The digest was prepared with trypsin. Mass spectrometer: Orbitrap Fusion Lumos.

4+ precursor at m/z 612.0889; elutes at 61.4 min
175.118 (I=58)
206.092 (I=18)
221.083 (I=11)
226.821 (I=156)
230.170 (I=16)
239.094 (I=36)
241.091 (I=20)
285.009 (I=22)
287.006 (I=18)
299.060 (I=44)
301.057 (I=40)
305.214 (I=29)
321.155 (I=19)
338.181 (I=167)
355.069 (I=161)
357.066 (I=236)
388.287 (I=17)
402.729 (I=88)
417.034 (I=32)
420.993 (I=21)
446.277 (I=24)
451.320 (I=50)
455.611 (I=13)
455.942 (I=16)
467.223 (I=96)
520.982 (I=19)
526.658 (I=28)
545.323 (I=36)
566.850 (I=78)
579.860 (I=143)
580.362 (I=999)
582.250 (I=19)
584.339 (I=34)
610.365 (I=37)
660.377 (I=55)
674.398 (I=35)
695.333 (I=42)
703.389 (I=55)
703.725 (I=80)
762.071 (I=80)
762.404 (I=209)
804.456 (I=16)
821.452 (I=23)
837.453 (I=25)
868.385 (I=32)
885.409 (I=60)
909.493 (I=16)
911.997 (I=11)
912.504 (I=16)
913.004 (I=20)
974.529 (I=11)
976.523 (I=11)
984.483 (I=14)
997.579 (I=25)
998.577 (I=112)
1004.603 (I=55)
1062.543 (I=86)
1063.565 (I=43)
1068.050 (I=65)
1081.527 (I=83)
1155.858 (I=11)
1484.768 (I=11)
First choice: [+304.2071]-LRDDK[+304.2071]QPVW[+3.9949]LDEYR (high, 90%)
Theoretical neutral mass: 2444.3309 Da
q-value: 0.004
Identified fragments:
y1: 175.118
tag ion: 305.214
y2-17: 321.155
y2: 338.181
b4^2+: 402.729
b6^3+: 455.611
b6^3+ iso1: 455.942
y3: 467.223
b8^3+: 520.982
y4: 582.250
b9^3+: 584.339
b5-17^2+: 610.365
b11^3+: 660.377
b6-17^2+: 674.398
y5: 695.333
b12^3+: 703.389
b12^3+ iso1: 703.725
b4: 804.456
y10^2+: 821.452
y6-17: 868.385
y6: 885.409
y7: 984.483
y8: 1081.527